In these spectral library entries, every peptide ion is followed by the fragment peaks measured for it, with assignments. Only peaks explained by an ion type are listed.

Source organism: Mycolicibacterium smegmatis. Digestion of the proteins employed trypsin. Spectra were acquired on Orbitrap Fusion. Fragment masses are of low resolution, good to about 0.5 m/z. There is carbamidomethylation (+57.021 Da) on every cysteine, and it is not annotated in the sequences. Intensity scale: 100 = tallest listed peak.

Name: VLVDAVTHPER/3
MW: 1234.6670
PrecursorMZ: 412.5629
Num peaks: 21
175.11 42 y1
185.16 100 a2
213.15 30 b2
286.18 33 y2-18
294.16 9 b3-18
320.27 21 y5(2+)
384.17 23 y3-17
385.08 8 y3-17 M+1
401.26 82 y3
402.23 21 y3 M+1
462.87 10 y8(2+)
538.31 40 y4
539.30 9 y4 M+1
639.36 81 y5
640.35 26 y5 M+1
738.43 23 y6
809.48 26 y7
810.42 13 y7 M+1
924.49 33 y8
925.56 19 y8 M+1
1023.65 2 y9
Confidence: 99%

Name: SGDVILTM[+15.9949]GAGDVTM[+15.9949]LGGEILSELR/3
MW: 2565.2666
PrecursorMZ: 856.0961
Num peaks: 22
157.17 10 y1-18
175.14 56 y1
242.12 11 b3-18
260.08 41 b3
288.17 36 y2
331.18 25 a4
359.18 33 b4
417.28 22 y3
472.27 23 b5
504.30 21 y4
585.45 27 b6
617.40 46 y5
618.33 19 y5 M+1
686.32 16 b7
730.46 39 y6
731.33 15 y6 M+1
916.59 31 y8
917.53 20 y8 M+1
973.56 100 y9
974.62 44 y9 M+1
1086.62 50 y10
1087.56 15 y10 M+1
Confidence: 99%